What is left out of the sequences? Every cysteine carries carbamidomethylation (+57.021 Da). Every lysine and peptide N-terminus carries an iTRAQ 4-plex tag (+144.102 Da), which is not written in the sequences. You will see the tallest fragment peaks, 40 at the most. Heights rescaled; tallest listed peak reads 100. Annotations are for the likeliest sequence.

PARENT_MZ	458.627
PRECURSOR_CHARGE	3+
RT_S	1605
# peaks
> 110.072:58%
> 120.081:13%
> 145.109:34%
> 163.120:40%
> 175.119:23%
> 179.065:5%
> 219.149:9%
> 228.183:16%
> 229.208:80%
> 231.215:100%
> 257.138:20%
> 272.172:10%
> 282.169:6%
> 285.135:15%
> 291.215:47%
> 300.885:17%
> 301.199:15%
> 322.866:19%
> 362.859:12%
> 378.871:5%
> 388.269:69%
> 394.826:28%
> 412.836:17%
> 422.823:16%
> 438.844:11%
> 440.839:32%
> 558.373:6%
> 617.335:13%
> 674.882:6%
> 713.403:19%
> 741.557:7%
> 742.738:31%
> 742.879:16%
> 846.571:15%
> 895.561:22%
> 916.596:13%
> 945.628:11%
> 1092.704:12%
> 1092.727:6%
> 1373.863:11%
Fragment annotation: 291.215 [y1 +K] | 388.269 [y2 +P] | 846.571 [y5 +SVK] | 945.628 [y6 +V] | 1092.704 [y7 +F] | 282.169 [b1 +H] | 1373.863 [p] | 558.373 [internal VSVK] | 110.072 [H immonium] | 120.081 [F immonium] | 145.109 [cleaved tag]
Putative IDs:
* HFVSVKPK [almost certain, 99%]
Calculated monoisotopic mass: 1372.8556 Da; Share of listed intensity explained: 31%; Backbone bonds with an ion: 5 of 7; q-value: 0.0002; Residues whose order the peaks leave open: S4-K6

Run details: Sample: Neisseria gonorrhoeae. Conditions of this sample: material: cells; medium: GC agar; time: 20 h growth; extract: whole-cell lysate, tryptic peptides; itraq channels: reference strain ATCC 49226 (114) and three cephalosporin-resistant clinical isolates (115, 116, 117). Proteins were cut into peptides with trypsin. Instrument for these spectra: Q Exactive.